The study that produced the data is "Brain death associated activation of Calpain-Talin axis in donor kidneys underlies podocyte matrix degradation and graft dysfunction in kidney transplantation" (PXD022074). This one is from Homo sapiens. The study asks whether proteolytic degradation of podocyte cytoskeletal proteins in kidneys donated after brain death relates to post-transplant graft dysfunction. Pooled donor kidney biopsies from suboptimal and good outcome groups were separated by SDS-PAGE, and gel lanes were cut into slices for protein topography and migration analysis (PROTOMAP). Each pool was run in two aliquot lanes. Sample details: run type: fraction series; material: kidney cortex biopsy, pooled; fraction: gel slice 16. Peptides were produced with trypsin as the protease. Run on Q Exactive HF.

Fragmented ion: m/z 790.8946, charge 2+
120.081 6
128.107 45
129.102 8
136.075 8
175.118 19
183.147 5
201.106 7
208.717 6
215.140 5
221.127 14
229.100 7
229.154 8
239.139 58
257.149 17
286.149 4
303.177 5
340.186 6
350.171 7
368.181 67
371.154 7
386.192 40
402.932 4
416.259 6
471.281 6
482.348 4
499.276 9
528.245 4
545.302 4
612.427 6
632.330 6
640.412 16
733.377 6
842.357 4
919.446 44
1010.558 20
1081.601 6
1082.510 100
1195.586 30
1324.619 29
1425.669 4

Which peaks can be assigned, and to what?
| m/z | ion |
|---|---|
| 128.11 | a1 |
| 136.08 | immonium Y |
| 175.12 | y1 |
| 229.15 | a2 |
| 239.14 | b2-H2O |
| 257.15 | b2 |
| 286.15 | y2-NH3 |
| 303.18 | y2 |
| 368.18 | b3-H2O |
| 386.19 | b3 |
| 416.26 | y3 |
| 471.28 | a4 |
| 499.28 | b4 |
| 545.30 | y4 |
| 632.33 | y5 |
| 733.38 | y6 |
| 919.45 | y8 |
| 1082.51 | y9 |
| 1195.59 | y10 |
| 1324.62 | y11 |
| 1425.67 | y12 |

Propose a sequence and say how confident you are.
(ac)-ITEIYEGTSEIQR (good)

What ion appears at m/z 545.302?
The signal at m/z 545.302 is annotated y4: the last 4 residues (EIQR), charge 1+.

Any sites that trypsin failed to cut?
Zero.